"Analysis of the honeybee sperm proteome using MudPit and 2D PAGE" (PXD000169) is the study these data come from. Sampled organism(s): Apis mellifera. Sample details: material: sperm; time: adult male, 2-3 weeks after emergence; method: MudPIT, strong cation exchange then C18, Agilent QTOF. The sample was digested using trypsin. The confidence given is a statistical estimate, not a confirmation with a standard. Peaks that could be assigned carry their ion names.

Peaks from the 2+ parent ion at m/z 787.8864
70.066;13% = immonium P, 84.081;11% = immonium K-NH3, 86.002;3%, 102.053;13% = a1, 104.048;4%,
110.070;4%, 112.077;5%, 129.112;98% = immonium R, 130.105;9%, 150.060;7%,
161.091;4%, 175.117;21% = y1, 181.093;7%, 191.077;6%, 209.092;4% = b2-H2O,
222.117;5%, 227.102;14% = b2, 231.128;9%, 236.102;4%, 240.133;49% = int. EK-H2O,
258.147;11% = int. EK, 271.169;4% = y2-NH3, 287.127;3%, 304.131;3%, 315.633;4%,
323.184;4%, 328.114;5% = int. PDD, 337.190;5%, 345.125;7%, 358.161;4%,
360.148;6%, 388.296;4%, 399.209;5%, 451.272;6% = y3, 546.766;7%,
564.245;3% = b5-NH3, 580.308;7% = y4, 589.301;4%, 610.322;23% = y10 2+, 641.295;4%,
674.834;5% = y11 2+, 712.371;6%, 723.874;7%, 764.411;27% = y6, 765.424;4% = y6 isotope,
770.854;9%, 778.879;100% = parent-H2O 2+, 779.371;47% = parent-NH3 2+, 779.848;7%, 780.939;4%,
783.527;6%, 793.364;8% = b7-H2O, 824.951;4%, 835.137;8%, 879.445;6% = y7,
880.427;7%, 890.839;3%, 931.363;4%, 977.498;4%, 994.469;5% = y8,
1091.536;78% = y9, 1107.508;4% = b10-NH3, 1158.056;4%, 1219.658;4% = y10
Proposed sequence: EPEKPDDALEYIR, confident, 99%
Modifications: none
Molecular formula: C69H107N17O25
Calculated monoisotopic mass: 1573.7624 Da
Precursor mass error: -2.6 ppm
Protein match: c-Myc-binding protein isoform X1 (551912, A0A7M7INY6)
Protein positions: 52-64
Species: Apis mellifera
Residues whose order the peaks leave open: E1-P2, A8-L9, Y11-I12